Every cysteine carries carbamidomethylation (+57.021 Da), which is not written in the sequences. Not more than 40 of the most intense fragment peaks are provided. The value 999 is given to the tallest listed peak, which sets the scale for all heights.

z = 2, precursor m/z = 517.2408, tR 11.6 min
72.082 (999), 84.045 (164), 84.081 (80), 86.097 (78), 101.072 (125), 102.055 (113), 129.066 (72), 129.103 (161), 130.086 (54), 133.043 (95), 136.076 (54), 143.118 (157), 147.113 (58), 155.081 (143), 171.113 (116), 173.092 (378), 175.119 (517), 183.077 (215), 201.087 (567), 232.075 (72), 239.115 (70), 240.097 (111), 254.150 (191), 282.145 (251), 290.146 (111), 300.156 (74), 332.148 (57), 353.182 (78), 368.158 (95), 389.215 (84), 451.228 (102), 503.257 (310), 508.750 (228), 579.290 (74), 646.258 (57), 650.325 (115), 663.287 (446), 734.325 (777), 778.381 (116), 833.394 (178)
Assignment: EAVACNVDR - high, 99%
Chemical formula: C40H68N14O16S | Monoisotopic mass: 1032.4658 Da | Explained intensity: 75% | Backbone bonds with an ion: 7 of 8 | From protein: Beta-ketoacyl-acyl carrier protein synthase (MXAN_7353, Q1CVW2) | Order taken from the database: E1-A2
Explained peaks: {"immonium V": 72.082, "immonium E-H2O": 84.045, "a1": 102.055, "immonium C(cam)": 133.043, "internal AV-CO": 143.118, "internal AV": 171.113, "a2": 173.092, "y1": 175.119, "b2-H2O": 183.077, "b2": 201.087, "internal AC": 232.075, "b3-H2O": 282.145, "y2": 290.146, "b3": 300.156, "y5^2": 332.148, "b4-H2O": 353.182, "y3": 389.215, "y4": 503.257, "y5-NH3": 646.258, "y5": 663.287, "y6": 734.325, "y7": 833.394}

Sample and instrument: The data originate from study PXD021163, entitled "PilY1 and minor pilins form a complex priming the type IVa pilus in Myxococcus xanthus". The origin of the sample is Myxococcus xanthus DK 1622. Recorded for this sample: strain: DK1622 derivative. Digestion enzyme: trypsin. Tandem mass spectra were obtained on Q Exactive.